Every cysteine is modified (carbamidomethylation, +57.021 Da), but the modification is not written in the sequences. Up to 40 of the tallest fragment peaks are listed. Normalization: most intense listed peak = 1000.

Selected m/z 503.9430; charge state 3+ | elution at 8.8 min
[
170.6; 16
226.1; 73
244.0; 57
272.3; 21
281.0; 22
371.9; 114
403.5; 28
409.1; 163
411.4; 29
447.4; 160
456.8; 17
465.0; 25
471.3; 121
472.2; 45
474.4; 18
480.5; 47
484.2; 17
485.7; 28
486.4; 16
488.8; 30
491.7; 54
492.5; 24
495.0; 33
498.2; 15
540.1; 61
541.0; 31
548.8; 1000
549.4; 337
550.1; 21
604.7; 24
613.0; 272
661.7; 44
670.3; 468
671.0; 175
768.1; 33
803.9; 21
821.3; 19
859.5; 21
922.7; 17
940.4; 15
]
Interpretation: AVDKPAGEVSRPQR
Reliability: very likely, 90%
Modified residues: none; Chemical formula: C63H108N22O21; Calculated monoisotopic mass: 1508.8059 Da; Mass error: +0.8 ppm; Bonds covered: 5 of 13; Protein match: S1 RNA binding domain protein (C8U37_10341, A0A2T5IPA4); Protein positions: 76-89; Organism: Trichococcus patagoniensis; Neutral mass: 1508.807 Da; Order not shown by the fragments: A1-V2, P5-A6, G7-E8, V9-R14
Identified fragments: y6++ (371.9); y11+++ (409.1); y12+++ (447.4); y8++ (465.0); y10++ (548.8); y11++ (613.0); y12++ (670.3)

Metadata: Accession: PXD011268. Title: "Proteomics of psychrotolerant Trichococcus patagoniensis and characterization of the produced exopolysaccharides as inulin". organism=Trichococcus patagoniensis. Sample details: strain: DSM 18806T; material: cells; treatment: growth at 30 °C; extract: French press lysate, in-gel tryptic digest; fraction: gel slice d. Protease for the digest: trypsin. The mass spectrometer used was LTQ Orbitrap, with CID as the fragmentation method. Fragment m/z values are accurate only to about 0.5.